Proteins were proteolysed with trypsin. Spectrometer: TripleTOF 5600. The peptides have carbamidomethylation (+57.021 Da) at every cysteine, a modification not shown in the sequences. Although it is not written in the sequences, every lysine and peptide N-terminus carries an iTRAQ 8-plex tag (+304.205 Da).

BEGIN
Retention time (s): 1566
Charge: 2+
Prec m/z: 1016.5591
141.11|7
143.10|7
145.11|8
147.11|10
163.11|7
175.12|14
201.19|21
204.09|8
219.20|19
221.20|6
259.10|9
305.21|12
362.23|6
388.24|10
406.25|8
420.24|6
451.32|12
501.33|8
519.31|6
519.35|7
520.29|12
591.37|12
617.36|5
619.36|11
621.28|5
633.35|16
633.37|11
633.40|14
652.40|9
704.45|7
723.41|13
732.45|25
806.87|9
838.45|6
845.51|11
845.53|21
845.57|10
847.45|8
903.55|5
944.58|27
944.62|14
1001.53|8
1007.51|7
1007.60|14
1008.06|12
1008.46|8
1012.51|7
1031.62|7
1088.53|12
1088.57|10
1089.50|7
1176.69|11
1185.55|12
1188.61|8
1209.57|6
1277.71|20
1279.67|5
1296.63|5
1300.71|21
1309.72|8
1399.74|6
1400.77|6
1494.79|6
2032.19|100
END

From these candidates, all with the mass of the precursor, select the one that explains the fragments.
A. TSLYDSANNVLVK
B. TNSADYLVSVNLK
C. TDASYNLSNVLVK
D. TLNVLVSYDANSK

TLNVLVSYDANSK, choice D.

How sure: 0.99
Ions assigned: 451.32 -> y1, 501.33 -> b2-H2O, 519.35 -> b2, 633.40 -> b3, 652.40 -> y3, 732.45 -> b4, 838.45 -> y5, 845.53 -> b5, 944.62 -> b6, 1001.53 -> y6, 1008.06 -> precursor-NH3^2, 1031.62 -> b7, 1088.57 -> y7, 1176.69 -> b8-H2O, 1300.71 -> y9, 1309.72 -> b9, 1494.79 -> b11